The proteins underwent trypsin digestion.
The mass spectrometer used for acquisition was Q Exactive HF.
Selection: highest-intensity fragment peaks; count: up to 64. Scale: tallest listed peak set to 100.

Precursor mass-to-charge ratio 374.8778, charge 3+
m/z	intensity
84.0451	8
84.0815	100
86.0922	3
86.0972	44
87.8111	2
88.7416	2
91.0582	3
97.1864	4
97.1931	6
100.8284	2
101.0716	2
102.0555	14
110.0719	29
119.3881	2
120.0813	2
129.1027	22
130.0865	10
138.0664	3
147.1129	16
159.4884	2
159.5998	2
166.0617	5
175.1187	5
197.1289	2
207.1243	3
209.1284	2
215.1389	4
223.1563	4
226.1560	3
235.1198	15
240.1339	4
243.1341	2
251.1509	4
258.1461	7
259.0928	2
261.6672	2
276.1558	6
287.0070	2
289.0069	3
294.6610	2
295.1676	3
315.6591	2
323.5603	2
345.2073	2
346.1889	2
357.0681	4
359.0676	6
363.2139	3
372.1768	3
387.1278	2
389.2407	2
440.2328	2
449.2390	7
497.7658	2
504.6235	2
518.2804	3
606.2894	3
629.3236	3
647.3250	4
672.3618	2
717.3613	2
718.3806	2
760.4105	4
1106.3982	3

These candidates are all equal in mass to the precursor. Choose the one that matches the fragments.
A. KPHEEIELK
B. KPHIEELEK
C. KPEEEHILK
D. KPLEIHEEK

B

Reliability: 0.99
Ion assignments:
147.11  y1 +K
276.16  y2 +E
389.24  y3 +L
518.28  y4 +E
647.33  y5 +E
760.41  y6 +I
449.24  y7^2+ +H
497.77  y8^2+ +P
226.16  b2 +KP
363.21  b3 +H
129.10  y1-18
130.09  y1-17
258.15  y2-18
440.23  y7-18^2+
209.13  b2-17
345.21  b3-18
346.19  b3-17
294.66  b5-17^2+
717.36  b6-17
372.18  internal IEE
606.29  internal PHIEE
84.05  immonium E-18
84.08  immonium K-17
86.10  immonium L/I
102.06  immonium E
110.07  immonium H